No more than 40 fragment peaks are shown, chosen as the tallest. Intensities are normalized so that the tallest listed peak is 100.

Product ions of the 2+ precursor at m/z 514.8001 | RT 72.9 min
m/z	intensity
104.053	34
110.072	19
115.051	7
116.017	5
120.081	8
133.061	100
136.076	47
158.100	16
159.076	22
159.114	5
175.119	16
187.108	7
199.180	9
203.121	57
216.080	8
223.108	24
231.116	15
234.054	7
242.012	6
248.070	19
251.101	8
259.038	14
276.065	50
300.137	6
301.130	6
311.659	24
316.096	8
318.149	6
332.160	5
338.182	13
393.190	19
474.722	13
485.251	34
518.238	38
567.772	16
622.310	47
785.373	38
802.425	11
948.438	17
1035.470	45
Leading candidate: LLGITPVC[Carbamidomethyl]R
Estimated confidence: very likely, 90%
Modifications: carbamidomethylation on C8
Elemental formula: C45H81N13O12S
Theoretical neutral mass: 1027.5848 Da
Backbone bonds with an ion: 2 of 8
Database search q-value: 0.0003
Organism: Mus musculus
Fragment matches: 175.119 is y1, 802.425 is y7, 199.180 is a2
Probable co-eluting peptide: DC[Carbamidomethyl]MVSYYHFYR, charge 3, m/z 514.22; its peaks: 276.065 is b2, 338.182 is y2, 485.251 is y3, 622.310 is y4, 785.373 is y5, 948.438 is y6, 1035.470 is y7

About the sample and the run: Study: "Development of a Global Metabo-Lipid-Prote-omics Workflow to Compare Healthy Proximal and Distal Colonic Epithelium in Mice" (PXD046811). organism=Mus musculus. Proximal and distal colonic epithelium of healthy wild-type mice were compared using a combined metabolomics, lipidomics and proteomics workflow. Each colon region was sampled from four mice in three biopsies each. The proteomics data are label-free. Conditions of this sample: genotype: wild type; health: healthy. The peptides result from digestion with trypsin. Spectra from Q Exactive HF-X, fragmentation method HCD.